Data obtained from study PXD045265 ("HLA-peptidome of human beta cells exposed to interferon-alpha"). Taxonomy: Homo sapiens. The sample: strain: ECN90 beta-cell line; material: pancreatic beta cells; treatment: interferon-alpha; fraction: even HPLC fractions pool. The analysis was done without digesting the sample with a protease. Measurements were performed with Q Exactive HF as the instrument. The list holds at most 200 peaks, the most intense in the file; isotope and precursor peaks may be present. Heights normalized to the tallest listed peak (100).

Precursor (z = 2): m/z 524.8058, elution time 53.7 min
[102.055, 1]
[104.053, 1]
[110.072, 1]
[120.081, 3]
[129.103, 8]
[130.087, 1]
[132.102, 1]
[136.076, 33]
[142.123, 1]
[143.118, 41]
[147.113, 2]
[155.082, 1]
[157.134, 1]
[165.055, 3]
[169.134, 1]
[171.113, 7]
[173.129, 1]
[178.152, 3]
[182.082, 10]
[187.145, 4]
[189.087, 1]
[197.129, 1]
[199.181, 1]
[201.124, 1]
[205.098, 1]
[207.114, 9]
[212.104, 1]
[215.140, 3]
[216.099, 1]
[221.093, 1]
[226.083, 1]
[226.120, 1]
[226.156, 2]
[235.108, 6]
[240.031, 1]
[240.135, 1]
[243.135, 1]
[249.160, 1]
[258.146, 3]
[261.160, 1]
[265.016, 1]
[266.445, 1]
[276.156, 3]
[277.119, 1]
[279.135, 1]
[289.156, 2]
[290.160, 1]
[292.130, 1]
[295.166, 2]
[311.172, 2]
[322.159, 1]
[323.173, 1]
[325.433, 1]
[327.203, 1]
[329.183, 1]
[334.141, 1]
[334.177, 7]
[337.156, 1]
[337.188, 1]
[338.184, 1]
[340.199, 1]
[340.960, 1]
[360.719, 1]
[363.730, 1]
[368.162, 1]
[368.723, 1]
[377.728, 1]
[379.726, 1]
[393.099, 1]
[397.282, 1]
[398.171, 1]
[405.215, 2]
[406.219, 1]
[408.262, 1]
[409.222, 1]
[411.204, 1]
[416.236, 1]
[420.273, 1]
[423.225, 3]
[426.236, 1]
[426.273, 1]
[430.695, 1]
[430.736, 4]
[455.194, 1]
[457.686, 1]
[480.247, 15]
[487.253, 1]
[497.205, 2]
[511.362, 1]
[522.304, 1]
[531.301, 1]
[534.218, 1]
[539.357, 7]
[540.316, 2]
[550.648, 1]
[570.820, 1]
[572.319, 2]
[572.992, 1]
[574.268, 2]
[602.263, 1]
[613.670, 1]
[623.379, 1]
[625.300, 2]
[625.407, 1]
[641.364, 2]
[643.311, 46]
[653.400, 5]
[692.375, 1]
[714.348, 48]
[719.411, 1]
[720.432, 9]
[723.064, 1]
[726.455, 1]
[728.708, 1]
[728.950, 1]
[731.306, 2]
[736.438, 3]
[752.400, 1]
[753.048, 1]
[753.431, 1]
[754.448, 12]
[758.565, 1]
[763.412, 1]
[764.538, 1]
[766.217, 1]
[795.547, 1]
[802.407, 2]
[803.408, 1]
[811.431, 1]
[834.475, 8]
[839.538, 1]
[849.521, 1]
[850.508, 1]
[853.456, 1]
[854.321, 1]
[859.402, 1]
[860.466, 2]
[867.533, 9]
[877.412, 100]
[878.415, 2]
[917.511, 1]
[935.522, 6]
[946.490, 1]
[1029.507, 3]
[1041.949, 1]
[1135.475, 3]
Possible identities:
#1 ITNPKSLLY | very strong, 99%
Chemical formula: C49H81N11O14 | Precursor mass error: +0.6 ppm | Intensity explained: 23% | Bonds covered: 7 of 8 | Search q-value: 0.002 | Protein: Transmembrane protein 62 (TMEM62, Q0P6H9) | Protein positions: 315-323 | Species: Homo sapiens | Stretches of unproven order: K5-S6
Peak identities: 136.076 immonium Y, 182.082 y1, 187.145 a2, 197.129 b2-H2O, 215.140 b2, 295.166 y2, 311.172 b3-H2O, 329.183 b3, 340.199 internal-NPK, 360.719 y6^2, 368.723 b7-H2O^2, 377.728 b7^2, 426.236 b4, 426.273 internal-PKSL, 539.357 internal-PKSLL, 623.379 y5, 641.364 b6, 720.432 y6, 726.455 a7, 736.438 b7-H2O, 754.448 b7, 834.475 y7, 839.538 a8, 849.521 b8-H2O, 850.508 b8-NH3, 867.533 b8, 917.511 y8-H2O, 935.522 y8
Probable second peptide in the scan: GIYAYGFEK [z=2] - 147.113 y1, 171.113 b2, 276.156 y2, 334.177 b3, 405.215 b4, 423.225 y3, 480.247 y4, 625.300 b6, 643.311 y5, 714.348 y6, 877.412 y7